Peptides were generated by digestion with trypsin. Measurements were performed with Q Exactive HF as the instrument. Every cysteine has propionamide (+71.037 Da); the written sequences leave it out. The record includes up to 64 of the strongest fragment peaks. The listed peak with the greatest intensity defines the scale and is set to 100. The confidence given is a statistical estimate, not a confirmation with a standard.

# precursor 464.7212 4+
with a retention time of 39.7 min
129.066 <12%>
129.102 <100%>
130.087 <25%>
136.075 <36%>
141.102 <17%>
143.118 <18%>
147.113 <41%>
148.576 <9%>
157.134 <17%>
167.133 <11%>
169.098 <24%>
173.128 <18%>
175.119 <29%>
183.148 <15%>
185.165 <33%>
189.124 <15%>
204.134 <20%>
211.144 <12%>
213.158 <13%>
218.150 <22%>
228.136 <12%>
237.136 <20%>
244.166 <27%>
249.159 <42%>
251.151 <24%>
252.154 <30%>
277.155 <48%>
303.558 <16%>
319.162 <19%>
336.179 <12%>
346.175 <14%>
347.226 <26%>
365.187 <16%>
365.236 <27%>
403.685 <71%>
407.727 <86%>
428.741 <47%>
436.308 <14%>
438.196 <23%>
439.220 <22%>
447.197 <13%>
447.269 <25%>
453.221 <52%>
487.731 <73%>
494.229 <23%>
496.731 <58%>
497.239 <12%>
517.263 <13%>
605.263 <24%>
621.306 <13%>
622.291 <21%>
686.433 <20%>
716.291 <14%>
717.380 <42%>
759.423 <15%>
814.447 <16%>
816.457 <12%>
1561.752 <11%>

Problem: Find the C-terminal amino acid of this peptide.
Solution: K (lysine).

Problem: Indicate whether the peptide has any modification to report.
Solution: Yes, report oxidation on M3 and oxidation on M14.

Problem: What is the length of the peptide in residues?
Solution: 16 residues.

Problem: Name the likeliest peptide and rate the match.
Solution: VHM(+15.99)GHLDVSLEQEM(+15.99)AK, probability 0.99

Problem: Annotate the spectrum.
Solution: 129.102: y1-H2O+; 130.087: y1-NH3+; 147.113: y1+; 218.150: y2+; 237.136: b2+; 346.175: b6++; 365.187: y3+; 403.685: b7++; 453.221: b8++; 487.731: b9-H2O++; 494.229: y4+; 496.731: b9++; 605.263: y5-NH3+; 622.291: y5+

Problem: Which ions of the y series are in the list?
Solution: y1, y2, y3, y4 and y5.

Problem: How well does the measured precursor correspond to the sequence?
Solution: The expected m/z is 464.7224, making the error -2.5 ppm.

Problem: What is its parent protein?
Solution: Acetyl-coenzyme A synthetase (ACSS1, A4FUC5), residues 244 to 259 (other genes whose proteins hold it: 1).